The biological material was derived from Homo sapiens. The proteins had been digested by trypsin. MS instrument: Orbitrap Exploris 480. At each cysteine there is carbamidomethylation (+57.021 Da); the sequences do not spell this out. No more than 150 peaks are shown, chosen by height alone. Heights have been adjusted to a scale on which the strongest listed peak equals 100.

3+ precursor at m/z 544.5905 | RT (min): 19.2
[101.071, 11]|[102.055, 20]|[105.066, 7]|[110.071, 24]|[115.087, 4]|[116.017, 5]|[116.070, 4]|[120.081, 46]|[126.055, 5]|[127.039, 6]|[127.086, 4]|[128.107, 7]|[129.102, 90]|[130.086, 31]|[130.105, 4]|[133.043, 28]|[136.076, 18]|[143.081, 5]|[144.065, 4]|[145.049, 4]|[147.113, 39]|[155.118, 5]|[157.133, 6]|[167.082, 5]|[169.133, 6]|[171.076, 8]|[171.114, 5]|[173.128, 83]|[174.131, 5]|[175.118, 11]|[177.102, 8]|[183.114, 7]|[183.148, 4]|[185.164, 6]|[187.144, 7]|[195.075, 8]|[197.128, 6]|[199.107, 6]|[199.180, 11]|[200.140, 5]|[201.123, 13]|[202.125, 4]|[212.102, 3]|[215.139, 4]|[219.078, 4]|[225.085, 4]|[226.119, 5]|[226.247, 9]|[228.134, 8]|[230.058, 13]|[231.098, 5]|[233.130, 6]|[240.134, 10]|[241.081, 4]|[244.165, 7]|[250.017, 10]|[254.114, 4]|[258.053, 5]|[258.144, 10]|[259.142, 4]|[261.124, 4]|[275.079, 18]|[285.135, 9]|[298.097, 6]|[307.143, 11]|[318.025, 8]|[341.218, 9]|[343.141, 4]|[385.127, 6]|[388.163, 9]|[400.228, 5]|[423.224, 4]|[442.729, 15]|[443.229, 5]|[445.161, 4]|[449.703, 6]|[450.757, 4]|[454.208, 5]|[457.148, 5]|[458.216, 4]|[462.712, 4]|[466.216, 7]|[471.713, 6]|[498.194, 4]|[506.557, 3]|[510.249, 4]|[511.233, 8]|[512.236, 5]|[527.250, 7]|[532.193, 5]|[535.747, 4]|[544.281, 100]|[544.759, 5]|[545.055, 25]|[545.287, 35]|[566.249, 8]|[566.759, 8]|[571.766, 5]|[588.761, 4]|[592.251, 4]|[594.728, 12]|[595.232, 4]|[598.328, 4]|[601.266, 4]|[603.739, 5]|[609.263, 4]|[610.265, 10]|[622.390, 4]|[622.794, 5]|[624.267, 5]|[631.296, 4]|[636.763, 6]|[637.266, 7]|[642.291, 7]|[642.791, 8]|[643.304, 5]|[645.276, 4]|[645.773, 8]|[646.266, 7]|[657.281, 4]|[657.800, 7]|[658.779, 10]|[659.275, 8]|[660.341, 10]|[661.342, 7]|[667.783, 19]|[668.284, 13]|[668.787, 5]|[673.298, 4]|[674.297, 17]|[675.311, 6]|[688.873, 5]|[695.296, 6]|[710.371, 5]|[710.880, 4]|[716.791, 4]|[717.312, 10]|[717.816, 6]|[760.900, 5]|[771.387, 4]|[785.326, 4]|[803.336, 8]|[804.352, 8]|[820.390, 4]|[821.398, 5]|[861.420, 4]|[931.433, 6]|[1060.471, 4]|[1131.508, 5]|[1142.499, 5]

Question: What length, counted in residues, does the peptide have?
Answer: Residues: 13.

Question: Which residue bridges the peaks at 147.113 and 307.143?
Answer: The residue mass of cysteine (C) with carbamidomethylation is 160.031, which matches the gap of 160.030.

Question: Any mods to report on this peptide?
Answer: Yes. Modification entry: deamidation on Q8.

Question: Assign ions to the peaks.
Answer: 147.113 -> y1, 307.143 -> y2, 454.208 -> y3, 511.233 -> y4, 674.297 -> y5, 803.336 -> y6, 931.433 -> y7, 466.216 -> y7++, 1060.471 -> y8, 1131.508 -> y9, 566.249 -> y9++, 622.794 -> y10++, 275.079 -> b2, 388.163 -> b3, 129.102 -> y1-H2O, 130.086 -> y1-NH3, 657.281 -> y5-NH3, 258.053 -> b2-NH3, 133.043 -> a1, 341.218 -> int NLL, 102.055 -> E immonium, 120.081 -> F immonium, 136.076 -> Y immonium, 130.105 -> y1-H2O 13C, 512.236 -> y4 13C

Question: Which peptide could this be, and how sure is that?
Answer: CNLLAEKQ[+0.9840]YGFCK (confident)

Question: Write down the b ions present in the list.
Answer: b2 and b3.

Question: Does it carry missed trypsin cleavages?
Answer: Uncut after K7; total 1.

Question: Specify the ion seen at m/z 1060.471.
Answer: That's y8 at m/z 1060.471, in other words the last 8 residues (EKQYGFCK), charge 1+.